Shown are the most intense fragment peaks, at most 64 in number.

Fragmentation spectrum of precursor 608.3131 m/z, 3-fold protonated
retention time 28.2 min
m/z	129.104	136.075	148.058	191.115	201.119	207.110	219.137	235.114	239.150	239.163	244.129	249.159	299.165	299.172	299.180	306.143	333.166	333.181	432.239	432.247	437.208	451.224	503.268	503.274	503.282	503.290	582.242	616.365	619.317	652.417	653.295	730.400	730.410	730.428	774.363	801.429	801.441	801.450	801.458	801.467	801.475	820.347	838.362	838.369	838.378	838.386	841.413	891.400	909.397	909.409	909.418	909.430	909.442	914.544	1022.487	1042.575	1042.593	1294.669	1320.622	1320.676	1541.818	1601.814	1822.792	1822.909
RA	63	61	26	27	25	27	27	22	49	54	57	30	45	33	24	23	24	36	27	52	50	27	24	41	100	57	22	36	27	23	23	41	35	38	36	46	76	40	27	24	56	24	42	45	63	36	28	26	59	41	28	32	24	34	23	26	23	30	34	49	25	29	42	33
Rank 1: FASFEAQGALANIAVDKA (confidence 0.99)
Chemical formula: C82H127N21O26; Mass error: -4.7 ppm; Intensity explained: 28%; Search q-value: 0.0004; Source protein: HLA class II histocompatibility antigen, DR alpha chain (HLA-DRA, P01903); Residues: 76-93; Observed mass: 1821.917 Da
Identified fragments: y5 (503.28), y4 (432.25), b13 (1320.68), b8 (838.37), b9 (909.41), y8 (801.45), y3 (333.18), y6 (616.37), y7 (730.41), y9 (914.54), int. LAN (299.17), a2 (191.12), b9-H2O (891.40), b8-H2O (820.35), b3 (306.14), b10 (1022.49), b6 (653.30), y11 (1042.59)

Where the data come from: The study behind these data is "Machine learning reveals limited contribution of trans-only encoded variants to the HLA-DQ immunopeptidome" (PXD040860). Derived from Homo sapiens. Recorded for this sample: run type: fraction series; strain: IHW09090; material: HLA-homozygous B lymphoblastoid cells; medium: RPMI with 15% fetal bovine serum and sodium pyruvate; extract: HLA-DQ-bound peptides (SPVL3 antibody affinity eluate); fraction: RP-HPLC fraction 23. Measurement was carried out with no protease digestion. Run on TripleTOF 5600.